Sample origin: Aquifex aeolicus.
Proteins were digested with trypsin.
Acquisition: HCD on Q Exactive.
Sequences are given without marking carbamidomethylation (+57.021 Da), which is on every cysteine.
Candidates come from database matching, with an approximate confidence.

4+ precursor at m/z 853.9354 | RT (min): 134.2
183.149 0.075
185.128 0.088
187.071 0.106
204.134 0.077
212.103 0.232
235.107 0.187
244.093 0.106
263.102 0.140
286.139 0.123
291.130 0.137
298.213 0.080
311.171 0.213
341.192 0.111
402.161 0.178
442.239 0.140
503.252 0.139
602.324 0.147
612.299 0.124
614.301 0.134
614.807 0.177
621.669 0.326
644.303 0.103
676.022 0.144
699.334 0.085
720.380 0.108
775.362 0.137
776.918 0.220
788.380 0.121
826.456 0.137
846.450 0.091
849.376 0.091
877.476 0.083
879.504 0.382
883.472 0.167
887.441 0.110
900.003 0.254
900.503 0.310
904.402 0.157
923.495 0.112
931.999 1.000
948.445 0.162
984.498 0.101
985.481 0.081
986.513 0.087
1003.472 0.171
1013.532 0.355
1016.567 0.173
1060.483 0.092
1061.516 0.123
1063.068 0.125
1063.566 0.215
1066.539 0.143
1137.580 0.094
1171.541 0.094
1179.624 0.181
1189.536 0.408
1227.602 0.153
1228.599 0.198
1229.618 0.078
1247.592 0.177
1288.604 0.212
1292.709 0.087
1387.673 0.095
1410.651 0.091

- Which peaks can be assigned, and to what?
  931.999 = y16++, 1189.536 = b11, 879.504 = y8, 1013.532 = y17++, 621.669 = y16+++, 900.503 = y16-CH4SO++ isotope, 900.003 = y16-CH4SO++, 212.103 = internal-PN, 776.918 = y13++, 1063.566 = y18++ isotope, 311.171 = internal-PNV, 1288.604 = b12, 1179.624 = y10, 402.161 = b4, 1016.567 = y9, 1003.472 = b9, 883.472 = y15++, 904.402 = b8, 676.022 = y17+++, 442.239 = y4, 503.252 = internal-PIYE, 826.456 = y14++, 775.362 = b7, 1063.068 = y18++, 612.299 = b6, 286.139 = internal-EVG, 341.192 = y3, 720.380 = y12++, 244.093 = internal-DQ, 187.071 = internal-GE, 1387.673 = b13, 1292.709 = y11, 204.134 = y2

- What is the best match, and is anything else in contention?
  ASDQPIYEVGEVVYPNVIM[Oxidation]IYHPQVITHGK
ID confidence: 0.99

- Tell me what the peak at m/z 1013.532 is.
  The peak at m/z 1013.532 belongs to y17++, i.e. the last 17 residues (YPNVIMIYHPQVITHGK), charge 2+.

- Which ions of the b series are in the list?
  b4, b6, b7, b8, b9, b11, b12 and b13.